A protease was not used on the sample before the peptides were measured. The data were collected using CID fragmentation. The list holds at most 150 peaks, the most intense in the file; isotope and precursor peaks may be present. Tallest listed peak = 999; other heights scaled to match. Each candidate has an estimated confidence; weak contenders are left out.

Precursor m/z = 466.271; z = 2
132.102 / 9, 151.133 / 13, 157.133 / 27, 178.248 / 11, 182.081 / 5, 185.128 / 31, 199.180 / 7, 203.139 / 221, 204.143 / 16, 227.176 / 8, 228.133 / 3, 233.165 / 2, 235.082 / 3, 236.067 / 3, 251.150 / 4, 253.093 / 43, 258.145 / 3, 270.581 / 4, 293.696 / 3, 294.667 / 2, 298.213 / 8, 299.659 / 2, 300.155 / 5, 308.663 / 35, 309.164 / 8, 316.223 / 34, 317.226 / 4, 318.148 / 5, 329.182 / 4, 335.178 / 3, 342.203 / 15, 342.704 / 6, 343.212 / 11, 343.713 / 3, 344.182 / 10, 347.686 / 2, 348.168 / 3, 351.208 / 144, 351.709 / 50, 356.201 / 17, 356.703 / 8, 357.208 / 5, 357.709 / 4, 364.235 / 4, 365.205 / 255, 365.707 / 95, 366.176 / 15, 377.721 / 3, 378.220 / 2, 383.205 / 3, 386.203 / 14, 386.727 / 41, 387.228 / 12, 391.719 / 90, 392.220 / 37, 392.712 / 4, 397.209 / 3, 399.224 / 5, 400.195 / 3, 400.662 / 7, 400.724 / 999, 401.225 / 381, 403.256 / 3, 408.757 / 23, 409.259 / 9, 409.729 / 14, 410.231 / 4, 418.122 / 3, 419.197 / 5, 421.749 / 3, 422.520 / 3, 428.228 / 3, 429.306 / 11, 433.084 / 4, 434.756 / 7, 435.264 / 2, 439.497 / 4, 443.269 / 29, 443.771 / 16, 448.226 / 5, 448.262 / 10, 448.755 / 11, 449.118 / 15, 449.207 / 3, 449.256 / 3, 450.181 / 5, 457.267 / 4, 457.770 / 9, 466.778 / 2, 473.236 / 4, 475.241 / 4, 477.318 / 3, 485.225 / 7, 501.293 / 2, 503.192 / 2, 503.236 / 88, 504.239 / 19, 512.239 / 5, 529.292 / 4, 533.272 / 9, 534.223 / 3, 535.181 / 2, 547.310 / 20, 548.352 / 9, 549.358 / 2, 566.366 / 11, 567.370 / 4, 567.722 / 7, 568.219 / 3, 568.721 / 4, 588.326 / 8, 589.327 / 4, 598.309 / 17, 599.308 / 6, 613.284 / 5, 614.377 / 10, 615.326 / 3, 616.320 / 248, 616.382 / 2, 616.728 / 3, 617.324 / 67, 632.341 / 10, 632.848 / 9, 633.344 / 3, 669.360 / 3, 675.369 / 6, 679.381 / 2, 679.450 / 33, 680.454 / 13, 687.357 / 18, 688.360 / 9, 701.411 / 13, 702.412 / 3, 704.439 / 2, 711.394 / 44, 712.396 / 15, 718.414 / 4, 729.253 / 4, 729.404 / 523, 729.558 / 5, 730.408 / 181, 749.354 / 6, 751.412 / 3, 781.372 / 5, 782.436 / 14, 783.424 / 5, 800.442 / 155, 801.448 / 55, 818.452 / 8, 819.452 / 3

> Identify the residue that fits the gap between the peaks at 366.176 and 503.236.
Measured gap 137.060 versus residue mass 137.059: a match to histidine (H).

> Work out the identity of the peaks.
132.102 y1 +L
203.139 y2 +A
316.223 y3 +I
429.306 y4 +I
566.366 y5 +H
679.450 y6 +I
408.757 y7++ +H
253.093 b2 +DH
366.176 b3 +I
503.236 b4 +H
616.320 b5 +I
308.663 b5++
729.404 b6 +I
365.205 b6++
800.442 b7 +A
400.724 b7++
185.128 y2-H2O
298.213 y3-H2O
235.082 b2-H2O
348.168 b3-H2O
485.225 b4-H2O
598.309 b5-H2O
299.659 b5-H2O++
711.394 b6-H2O
356.201 b6-H2O++
782.436 b7-H2O
391.719 b7-H2O++
475.241 a4
588.326 a5
701.411 a6
457.267 p-H2O++
199.180 int II-CO
227.176 int II
251.150 int HI
364.235 int IHI
477.318 int IHII
501.293 int HIHI
204.143 y2 isotope
309.164 b5++ isotope
317.226 y3 isotope
356.703 b6-H2O++ isotope
357.208 b6-H2O++ 2nd isotope
357.709 b6-H2O++ 3rd isotope
365.707 b6++ isotope
392.220 b7-H2O++ isotope
401.225 b7++ isotope
409.259 y7++ isotope
504.239 b4 isotope
567.370 y5 isotope
589.327 a5 isotope
599.308 b5-H2O isotope
617.324 b5 isotope
680.454 y6 isotope
702.412 a6 isotope
712.396 b6-H2O isotope
730.408 b6 isotope
801.448 b7 isotope

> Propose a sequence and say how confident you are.
DHIHIIAL
Conf.: 99%
Further peaks fit a co-eluting peptide: SAVQSGSLAL, charge 2, m/z 466.76; its peaks: b3 258.145, b4 386.203, y4 403.256, b5 473.236, y6 547.310, y7 675.369